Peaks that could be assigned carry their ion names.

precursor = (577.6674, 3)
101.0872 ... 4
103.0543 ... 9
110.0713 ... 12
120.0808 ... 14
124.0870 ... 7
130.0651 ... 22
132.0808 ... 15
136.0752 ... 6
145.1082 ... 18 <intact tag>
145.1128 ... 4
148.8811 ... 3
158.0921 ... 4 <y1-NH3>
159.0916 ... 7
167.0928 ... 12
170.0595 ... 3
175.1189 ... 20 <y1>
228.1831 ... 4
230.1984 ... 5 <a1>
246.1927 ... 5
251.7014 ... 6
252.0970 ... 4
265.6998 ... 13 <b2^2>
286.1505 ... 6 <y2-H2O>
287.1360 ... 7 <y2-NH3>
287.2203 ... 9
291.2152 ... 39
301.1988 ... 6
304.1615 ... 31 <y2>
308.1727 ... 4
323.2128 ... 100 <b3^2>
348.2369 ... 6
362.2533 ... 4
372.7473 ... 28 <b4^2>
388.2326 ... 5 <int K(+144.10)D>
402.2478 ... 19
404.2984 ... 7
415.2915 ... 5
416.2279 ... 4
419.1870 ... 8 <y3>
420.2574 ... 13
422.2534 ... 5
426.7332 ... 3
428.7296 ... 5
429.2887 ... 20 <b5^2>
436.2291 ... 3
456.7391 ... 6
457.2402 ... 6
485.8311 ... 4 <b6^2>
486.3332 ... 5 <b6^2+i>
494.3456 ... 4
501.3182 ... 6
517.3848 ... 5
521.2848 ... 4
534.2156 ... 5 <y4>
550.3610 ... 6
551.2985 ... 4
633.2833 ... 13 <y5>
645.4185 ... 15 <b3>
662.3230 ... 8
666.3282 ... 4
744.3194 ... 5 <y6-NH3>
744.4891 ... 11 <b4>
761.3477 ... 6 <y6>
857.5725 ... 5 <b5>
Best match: (+144.10)-LK(+144.10)DVLLQVDDER
Match confidence: confident, 99%
Modified residues: an iTRAQ 4-plex tag on the N-terminus and an iTRAQ 4-plex tag on K2; Precursor mass error: -0.8 ppm; Cleavages seen: 10 of 11; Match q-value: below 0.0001; Species: Homo sapiens; Order not fixed by the main ion series: L1-K2

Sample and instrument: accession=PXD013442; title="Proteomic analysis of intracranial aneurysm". The sample originates from Homo sapiens. Sample details: material: brain vessel tissue; groups in itraq mix: control and three intracranial aneurysm subgroups (pooled). Cleaved with trypsin. The mass spectrometer used was LTQ Orbitrap, with HCD as the fragmentation method.